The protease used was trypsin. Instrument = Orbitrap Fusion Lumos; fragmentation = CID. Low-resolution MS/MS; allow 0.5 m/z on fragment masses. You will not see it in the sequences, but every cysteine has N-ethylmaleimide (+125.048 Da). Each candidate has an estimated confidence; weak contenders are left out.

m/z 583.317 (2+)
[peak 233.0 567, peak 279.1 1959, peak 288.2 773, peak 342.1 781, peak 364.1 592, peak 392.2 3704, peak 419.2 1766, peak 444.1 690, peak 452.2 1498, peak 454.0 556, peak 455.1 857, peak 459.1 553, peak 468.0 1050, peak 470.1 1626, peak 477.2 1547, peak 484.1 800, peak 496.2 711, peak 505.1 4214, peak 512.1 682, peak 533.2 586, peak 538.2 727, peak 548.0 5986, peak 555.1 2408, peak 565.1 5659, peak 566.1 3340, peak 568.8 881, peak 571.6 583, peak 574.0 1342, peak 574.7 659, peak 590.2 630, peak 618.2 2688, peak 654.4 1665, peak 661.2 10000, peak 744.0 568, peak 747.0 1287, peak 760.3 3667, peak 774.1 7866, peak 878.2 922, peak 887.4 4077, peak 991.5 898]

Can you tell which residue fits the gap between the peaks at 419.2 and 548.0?
That is a gap of 128.8, so it matches glutamate (E) (residue mass 129.0).

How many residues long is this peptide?
Number of residues: 9.

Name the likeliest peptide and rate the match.
YDIIIEMLR (very high)

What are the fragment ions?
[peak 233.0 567 none, peak 279.1 1959 b2, peak 288.2 773 y2, peak 342.1 781 none, peak 364.1 592 a3, peak 392.2 3704 b3, peak 419.2 1766 y3, peak 444.1 690 y7 2+, peak 452.2 1498 none, peak 454.0 556 none, peak 455.1 857 none, peak 459.1 553 none, peak 468.0 1050 none, peak 470.1 1626 none, peak 477.2 1547 a4, peak 484.1 800 none, peak 496.2 711 none, peak 505.1 4214 b4, peak 512.1 682 none, peak 533.2 586 none, peak 538.2 727 none, peak 548.0 5986 y4, peak 555.1 2408 none, peak 565.1 5659 none, peak 566.1 3340 none, peak 568.8 881 none, peak 571.6 583 none, peak 574.0 1342 prec-H2O 2+, peak 574.7 659 none, peak 590.2 630 a5, peak 618.2 2688 b5, peak 654.4 1665 none, peak 661.2 10000 y5, peak 744.0 568 none, peak 747.0 1287 b6, peak 760.3 3667 none, peak 774.1 7866 y6, peak 878.2 922 b7, peak 887.4 4077 y7, peak 991.5 898 b8]

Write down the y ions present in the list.
y2, y3, y4, y5, y6 and y7.

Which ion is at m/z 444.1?
The peak at m/z 444.1 is assigned to y7 2+, which represents the last 7 residues (IIIEMLR), charge 2+.

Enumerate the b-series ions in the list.
b2, b3, b4, b5, b6, b7 and b8.

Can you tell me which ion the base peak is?
m/z 661.2: y5, the last 5 residues (IEMLR), charge 1+.